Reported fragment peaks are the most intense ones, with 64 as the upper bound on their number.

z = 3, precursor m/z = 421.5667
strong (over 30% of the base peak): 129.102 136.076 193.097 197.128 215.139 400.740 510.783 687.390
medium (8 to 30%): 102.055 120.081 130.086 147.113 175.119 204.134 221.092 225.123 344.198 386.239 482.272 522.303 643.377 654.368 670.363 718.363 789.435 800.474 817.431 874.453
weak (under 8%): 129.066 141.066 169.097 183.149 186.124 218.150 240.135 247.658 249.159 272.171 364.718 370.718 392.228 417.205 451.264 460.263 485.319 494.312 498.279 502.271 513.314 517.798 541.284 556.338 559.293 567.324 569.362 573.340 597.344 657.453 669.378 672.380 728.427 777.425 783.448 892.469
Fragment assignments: 510.783: y9^2, 400.740: y7^2, 136.076: immonium Y, 193.097: internal GY-CO, 129.102: y1-H2O, 215.139: a2, 687.390: y6, 344.198: y6^2, 204.134: y2, 800.474: y7, 147.113: y1, 225.123: b2-H2O, 482.272: y8^2, 130.086: y1-NH3, 670.363: y6-NH3, 221.092: internal GY, 102.055: a1, 502.271: y9-NH3^2, 186.124: y2-H2O, 783.448: y7-NH3, 567.324: y10^2, 498.279: internal INRN, 392.228: y7-NH3^2
Best match: ELGYINRNVGK [confident, 99%]
Formula: C55H91N17O17; Theoretical neutral mass: 1261.6779 Da; Bonds covered: 7 of 10; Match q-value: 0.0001; Protein: DNA-directed RNA polymerase subunit beta' (rpoC, B2UQY1); Observed mass: 1261.678 Da; Stretches of unproven order: N6-V9

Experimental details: This sample is of Akkermansia muciniphila ATCC BAA-835 origin. The sample: strain: MucT (ATCC BAA-835); material: cells; medium: basal medium; treatment: vehicle control; time: 12 h. Protease for the digest: trypsin. The measurements used Orbitrap Exploris 480 as the mass spectrometer and HCD for fragmentation.